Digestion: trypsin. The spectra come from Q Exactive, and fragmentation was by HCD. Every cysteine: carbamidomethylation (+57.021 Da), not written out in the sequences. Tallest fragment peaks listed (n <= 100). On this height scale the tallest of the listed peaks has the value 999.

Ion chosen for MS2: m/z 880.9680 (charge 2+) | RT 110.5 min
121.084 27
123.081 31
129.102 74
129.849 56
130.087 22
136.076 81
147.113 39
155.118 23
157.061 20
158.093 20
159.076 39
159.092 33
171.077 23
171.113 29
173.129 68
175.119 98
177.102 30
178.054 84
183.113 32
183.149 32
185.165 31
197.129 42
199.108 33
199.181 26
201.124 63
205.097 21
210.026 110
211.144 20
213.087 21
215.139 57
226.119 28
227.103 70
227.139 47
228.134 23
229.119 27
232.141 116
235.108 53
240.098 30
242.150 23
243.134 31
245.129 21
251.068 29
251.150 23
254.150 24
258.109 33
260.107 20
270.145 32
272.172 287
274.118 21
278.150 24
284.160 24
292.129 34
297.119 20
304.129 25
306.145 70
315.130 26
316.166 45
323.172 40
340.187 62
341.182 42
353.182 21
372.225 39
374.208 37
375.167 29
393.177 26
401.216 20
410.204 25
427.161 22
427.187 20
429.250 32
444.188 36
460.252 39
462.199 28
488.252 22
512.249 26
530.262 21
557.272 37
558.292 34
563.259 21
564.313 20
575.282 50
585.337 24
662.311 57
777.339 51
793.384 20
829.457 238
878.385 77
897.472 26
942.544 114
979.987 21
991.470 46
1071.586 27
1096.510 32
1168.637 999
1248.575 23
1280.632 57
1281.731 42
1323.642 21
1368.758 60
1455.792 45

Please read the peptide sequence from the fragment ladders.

The precursor sits at m/z 880.9680 with charge 2+, so the neutral mass is 1759.921 Da.

y series, read from the C-terminus, beginning at water plus a proton (19.018):
y1 175.119: +156.101 = R
y2 272.172: +97.053 = P
y3 401.216: +129.044 = E
y5 585.337: +184.121 = a gap consistent with A + L/I
y7 829.457: +244.120 = a gap consistent with F + P, or L/I + M
y8 942.544: +113.087 = L/I
y9 1071.586: +129.042 = E
y10 1168.637: +97.051 = P
y11 1281.731: +113.094 = L/I
y12 1368.758: +87.027 = S
y13 1455.792: +87.034 = S
The last y ion falls 305.14 short of MH+, which corresponds to a stretch that the mass alone does not identify

b series, reading in from the N-terminus, initial value a proton (1.007):
b2 159.076: +158.069 = a gap consistent with A + S, or G + T
b3 306.145: +147.069 = F
b4 393.177: +87.032 = S

Combined: [158.069 Da]FSSLPEL[244.120 Da][184.121 Da]EPR. These steps give only the mass of each gap. Mass does not tell L from I, so L stands for either.

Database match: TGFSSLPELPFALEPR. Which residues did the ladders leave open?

Gap 158.069 -> TG (158.069)
Gap 244.120 -> PF (244.121)
Gap 184.121 -> AL (184.121)
Peptide mass: 1759.914 Da (calculated).

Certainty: 0.99
Peaks accounted for: 158.093 [y1-NH3], 159.076 [b2], 173.129 [SL-CO internal], 175.119 [y1], 177.102 [GF-CO internal], 183.113 [SL-H2O internal], 183.149 [LP-CO internal], 199.108 [PE-CO internal], 201.124 [SL internal], 205.097 [GF internal], 211.144 [LP internal], 215.139 [EL-CO internal], 227.103 [PE internal], 235.108 [FS internal], 243.134 [EL internal], 245.129 [PF internal], 272.172 [y2], 274.118 [GFS-H2O internal], 278.150 [a3], 292.129 [GFS internal], 306.145 [b3], 316.166 [PFA internal], 340.187 [LPE internal], 375.167 [b4-H2O], 393.177 [b4], 401.216 [y3], 429.250 [LPFA internal], 462.199 [b5-H2O], 558.292 [PFALE internal], 575.282 [b6-H2O], 585.337 [y5], 829.457 [y7], 942.544 [y8], 1071.586 [y9], 1168.637 [y10], 1281.731 [y11], 1368.758 [y12], 1455.792 [y13]